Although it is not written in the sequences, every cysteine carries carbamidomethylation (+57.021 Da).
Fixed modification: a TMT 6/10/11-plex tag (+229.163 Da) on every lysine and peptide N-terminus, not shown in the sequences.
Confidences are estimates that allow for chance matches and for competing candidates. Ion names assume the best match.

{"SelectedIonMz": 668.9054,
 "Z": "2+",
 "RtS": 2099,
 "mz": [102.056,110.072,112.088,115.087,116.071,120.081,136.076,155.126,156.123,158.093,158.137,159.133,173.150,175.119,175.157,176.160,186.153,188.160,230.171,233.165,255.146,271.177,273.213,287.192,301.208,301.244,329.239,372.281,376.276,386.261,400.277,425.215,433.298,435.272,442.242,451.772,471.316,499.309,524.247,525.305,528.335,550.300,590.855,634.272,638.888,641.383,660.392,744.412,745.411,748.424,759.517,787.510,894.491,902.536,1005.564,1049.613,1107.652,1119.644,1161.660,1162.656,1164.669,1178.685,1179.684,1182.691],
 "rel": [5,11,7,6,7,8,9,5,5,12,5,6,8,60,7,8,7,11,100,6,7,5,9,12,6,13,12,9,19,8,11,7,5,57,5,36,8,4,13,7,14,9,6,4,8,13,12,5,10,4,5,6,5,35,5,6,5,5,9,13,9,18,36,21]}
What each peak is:
175.119,y(1) +R
435.272,y(3) +FL
550.300,y(4) +D
301.208,b(1) +A
787.510,b(3) +KE
902.536,b(4) +D
451.772,b(4)++
1049.613,b(5) +F
525.305,b(5)++
158.093,y(1)-NH3
271.177,y(2)-NH3
273.213,a(1)
759.517,a(3)
660.392,prec-NH3++
102.056,immonium E
112.088,immonium R-NH3
120.081,immonium F
230.171,tag ion
Match: AKEDFLR
Certainty: very likely
Modifications: only the fixed ones; Chemical formula: C55[13C]8H103N13[15N]2O16; Monoisotopic mass: 1335.7916 Da; Backbone bonds with an ion: 5 of 6; From protein: cAMP-dependent protein kinase catalytic subunit beta (Prkacb, P68181)

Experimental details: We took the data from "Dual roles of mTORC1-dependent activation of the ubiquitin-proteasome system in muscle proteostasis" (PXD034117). Sample: Mus musculus. For digestion, trypsin was used. Data were collected on Q Exactive HF.